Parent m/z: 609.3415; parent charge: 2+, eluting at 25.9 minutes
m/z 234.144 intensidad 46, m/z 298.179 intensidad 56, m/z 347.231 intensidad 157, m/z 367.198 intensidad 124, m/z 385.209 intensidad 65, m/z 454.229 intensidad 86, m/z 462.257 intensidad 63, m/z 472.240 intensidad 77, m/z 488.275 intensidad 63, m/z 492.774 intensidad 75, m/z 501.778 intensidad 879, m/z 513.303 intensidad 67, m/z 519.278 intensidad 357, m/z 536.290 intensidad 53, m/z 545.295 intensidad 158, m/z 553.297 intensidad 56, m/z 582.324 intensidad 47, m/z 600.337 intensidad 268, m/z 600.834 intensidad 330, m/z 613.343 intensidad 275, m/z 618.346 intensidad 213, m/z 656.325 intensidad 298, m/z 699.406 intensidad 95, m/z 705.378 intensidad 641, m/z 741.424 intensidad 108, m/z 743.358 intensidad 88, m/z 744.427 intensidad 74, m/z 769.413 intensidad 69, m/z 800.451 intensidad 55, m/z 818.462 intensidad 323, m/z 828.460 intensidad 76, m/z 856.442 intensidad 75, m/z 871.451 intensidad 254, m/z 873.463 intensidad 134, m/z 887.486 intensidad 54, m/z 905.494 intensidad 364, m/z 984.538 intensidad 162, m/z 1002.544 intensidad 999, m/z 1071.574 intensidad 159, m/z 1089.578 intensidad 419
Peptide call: KSPSLSVGDISK
Certainty: almost certain
Close rivals: -
PTMs: none | Molecular formula: C52H92N14O19 | Precursor mass error: +1.7 ppm | Bond coverage: 11 of 11 | Residues the ladder does not order: none
Explained peaks:
y2 +SK 234.144
y3 +I 347.231
y4 +D 462.257
y5 +G 519.278
y6 +V 618.346
y7 +S 705.378
y8 +L 818.462
y9 +S 905.494
y10 +P 1002.544
y10^2+ 501.778
y11 +S 1089.578
y11^2+ 545.295
b5 513.303
b6 +S 600.337
b7 +V 699.406
b9 +GD 871.451
b10 +I 984.538
b10^2+ 492.774
b11 +S 1071.574
b11^2+ 536.290
y8-18 800.451
y9-18 887.486
b6-18 582.324
precursor-17^2+ 600.834
internal-PSL 298.179
internal-SPSL 385.209

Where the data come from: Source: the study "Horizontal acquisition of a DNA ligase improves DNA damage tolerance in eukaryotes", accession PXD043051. Species of origin: Adineta vaga. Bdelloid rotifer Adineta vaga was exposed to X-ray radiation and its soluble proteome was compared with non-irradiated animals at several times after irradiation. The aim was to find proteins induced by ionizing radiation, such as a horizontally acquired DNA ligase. Proteolytic enzyme: trypsin. MS used: timsTOF Pro.